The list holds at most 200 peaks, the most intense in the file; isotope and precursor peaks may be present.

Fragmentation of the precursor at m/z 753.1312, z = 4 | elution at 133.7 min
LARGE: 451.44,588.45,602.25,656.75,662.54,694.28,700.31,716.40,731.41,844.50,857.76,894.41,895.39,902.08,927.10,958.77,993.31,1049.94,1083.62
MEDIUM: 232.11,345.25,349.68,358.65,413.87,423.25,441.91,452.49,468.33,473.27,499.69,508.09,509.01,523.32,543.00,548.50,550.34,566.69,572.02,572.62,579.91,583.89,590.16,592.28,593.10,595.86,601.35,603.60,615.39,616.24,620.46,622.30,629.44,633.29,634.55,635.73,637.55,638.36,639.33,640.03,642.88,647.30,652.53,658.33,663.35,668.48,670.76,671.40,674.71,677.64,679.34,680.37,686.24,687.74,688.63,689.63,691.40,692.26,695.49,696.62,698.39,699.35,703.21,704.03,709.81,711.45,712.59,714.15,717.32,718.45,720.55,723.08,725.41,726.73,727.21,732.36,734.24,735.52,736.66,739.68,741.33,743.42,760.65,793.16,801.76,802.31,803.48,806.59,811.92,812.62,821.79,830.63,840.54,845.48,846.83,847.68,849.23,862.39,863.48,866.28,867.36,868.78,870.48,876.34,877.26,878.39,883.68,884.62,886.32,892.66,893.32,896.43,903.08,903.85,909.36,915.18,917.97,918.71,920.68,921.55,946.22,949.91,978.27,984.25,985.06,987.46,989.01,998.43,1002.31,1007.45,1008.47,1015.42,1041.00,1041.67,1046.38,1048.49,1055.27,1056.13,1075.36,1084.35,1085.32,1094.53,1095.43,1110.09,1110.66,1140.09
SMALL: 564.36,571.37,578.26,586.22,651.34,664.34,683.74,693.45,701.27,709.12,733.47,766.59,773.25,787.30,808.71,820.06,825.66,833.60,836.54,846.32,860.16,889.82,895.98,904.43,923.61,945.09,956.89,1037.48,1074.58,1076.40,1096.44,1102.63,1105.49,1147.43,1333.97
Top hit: (tmtpro)-YFTQGNC(cam)VNLTEALSLYEEQLGR (prob. 0.99)
Mods: a TMTpro tag on the N-terminus and carbamidomethylation on C7; Molecular formula: C126[13C]7H206N32[15N]2O43S; Calculated monoisotopic mass: 3008.4874 Da; Matched intensity: 36%; Taxon: Mus musculus
Peak assignments: 894.41 y7, 902.08 b13²⁺, 588.45 b7²⁺, 731.41 y6, 993.31 b15-H2O²⁺, 895.39 y7+i, 602.25 y5, 958.77 b14²⁺, 1083.62 y19²⁺, 857.76 b12-H2O²⁺, 844.50 b4, 716.40 b3, 615.39 b2, 1094.53 y9, 732.36 y6+i, 232.11 y2, 917.97 y16²⁺, 345.25 y3, 1007.45 y8, 1055.27 y18²⁺, 473.27 y4, 1095.43 y9+i, 468.33 b1, 1008.47 y8+i, 845.48 b4+i, 640.03 y11²⁺, 698.39 b3-H2O, 1140.09 b17²⁺, 1015.42 b6, 616.24 b2+i, 717.32 b3+i

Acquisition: The sample derives from Mus musculus. Sample details: material: retina; mixed conditions: nine mouse strains at 4, 12 and 18 months, both sexes, plus pooled carrier channel. The digesting enzyme was trypsin. MS instrument: Orbitrap Eclipse | fragmentation: CID. Fragment m/z values are accurate only to about 0.5.